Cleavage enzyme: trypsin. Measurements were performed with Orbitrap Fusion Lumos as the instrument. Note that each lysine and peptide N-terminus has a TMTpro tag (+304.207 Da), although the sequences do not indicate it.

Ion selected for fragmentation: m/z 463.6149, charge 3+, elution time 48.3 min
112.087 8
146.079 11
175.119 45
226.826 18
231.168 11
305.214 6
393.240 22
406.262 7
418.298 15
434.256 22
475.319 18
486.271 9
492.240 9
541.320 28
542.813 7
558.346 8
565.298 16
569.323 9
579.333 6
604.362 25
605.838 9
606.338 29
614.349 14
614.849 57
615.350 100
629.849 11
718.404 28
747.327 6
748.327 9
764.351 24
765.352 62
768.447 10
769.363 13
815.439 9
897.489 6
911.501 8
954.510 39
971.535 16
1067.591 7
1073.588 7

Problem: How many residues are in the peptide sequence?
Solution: Number of residues: 9.

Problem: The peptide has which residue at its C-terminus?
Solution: Arginine (R).

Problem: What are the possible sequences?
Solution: IGENINIRR
Confidence in the match: very high
Other possibilities: none

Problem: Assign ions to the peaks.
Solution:
175.12,y1
558.35,y4
393.24,y6++
971.54,y8
486.27,y8++
418.30,b1
475.32,b2
604.36,b3
718.40,b4
541.32,y4-NH3
768.45,y6-NH3
897.49,y7-NH3
954.51,y8-NH3
112.09,Imm-R-NH3
305.21,whole tag

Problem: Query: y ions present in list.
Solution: y1, y4, y6 and y8.

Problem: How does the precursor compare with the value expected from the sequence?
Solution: Compared with the calculated m/z (463.6146), the error amounts to +0.6 ppm.

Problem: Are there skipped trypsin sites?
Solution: Cleavage did not occur after R8; the total is 1.

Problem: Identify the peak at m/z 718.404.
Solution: m/z 718.404 = b4; the first 4 residues (IGEN), charge 1+.